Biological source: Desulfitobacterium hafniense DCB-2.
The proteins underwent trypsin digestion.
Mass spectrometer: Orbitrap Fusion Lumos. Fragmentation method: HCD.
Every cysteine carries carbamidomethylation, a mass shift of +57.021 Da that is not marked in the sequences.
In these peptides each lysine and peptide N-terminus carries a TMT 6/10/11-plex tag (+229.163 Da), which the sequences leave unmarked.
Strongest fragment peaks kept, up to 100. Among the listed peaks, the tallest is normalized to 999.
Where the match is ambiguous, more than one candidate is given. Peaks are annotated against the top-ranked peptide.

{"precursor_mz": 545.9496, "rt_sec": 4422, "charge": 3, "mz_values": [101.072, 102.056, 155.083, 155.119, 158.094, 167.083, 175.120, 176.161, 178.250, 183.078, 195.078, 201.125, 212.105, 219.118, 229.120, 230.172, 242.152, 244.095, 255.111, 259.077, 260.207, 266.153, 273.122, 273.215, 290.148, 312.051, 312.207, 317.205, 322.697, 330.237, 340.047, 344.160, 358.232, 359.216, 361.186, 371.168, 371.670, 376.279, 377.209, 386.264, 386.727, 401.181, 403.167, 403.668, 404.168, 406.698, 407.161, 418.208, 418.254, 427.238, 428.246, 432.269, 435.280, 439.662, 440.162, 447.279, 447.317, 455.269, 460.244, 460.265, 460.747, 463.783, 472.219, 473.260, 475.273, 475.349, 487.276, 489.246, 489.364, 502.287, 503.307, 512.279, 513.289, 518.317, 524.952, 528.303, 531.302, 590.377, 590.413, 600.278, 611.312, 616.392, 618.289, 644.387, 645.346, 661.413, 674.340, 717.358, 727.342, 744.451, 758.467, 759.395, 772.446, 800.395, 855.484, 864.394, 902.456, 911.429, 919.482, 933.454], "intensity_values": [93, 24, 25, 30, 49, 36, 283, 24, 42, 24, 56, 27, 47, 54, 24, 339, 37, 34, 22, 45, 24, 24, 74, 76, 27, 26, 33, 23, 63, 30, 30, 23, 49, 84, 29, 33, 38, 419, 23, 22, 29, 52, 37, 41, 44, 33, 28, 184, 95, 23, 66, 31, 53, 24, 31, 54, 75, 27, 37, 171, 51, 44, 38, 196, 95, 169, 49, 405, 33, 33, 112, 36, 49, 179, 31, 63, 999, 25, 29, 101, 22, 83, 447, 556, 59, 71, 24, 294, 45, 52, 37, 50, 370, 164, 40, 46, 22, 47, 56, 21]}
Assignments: 101.072 = imm(Q); 102.056 = imm(E); 158.094 = y1-NH3; 175.120 = y1; 201.125 = int. VE-CO; 229.120 = int. VE; 230.172 = tag ion; 242.152 = int. LQ; 244.095 = int. GAD; 273.122 = y2-NH3; 290.148 = y2; 344.160 = y3-NH3; 359.216 = b1; 361.186 = y3; 401.181 = y4-NH3; 418.208 = y4; 432.269 = a2; 460.265 = b2; 472.219 = y5-NH3; 489.246 = y5; 503.307 = a3; 513.289 = b3-H2O; 531.302 = b3; 600.278 = y6-H2O; 616.392 = a4; 618.289 = y6; 644.387 = b4; 717.358 = y7; 744.451 = a5; 772.446 = b5; 800.395 = y8-CH4SO; 855.484 = b6-CH4SO; 864.394 = y8; 902.456 = b6-NH3; 919.482 = b6
Potential peptides: {"ETALQM[Oxidation]VEAGADR": "99%"}
PTMs: oxidation on M6 | Calculated monoisotopic mass: 1634.8137 Da | Error: +8.1 ppm | Share of listed intensity explained: 61% | Bond coverage: 12 of 12 | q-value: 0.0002 | Protein match: Deoxyribose-phosphate aldolase (deoC, B8FUK9) | Precursor neutral mass: 1634.827 Da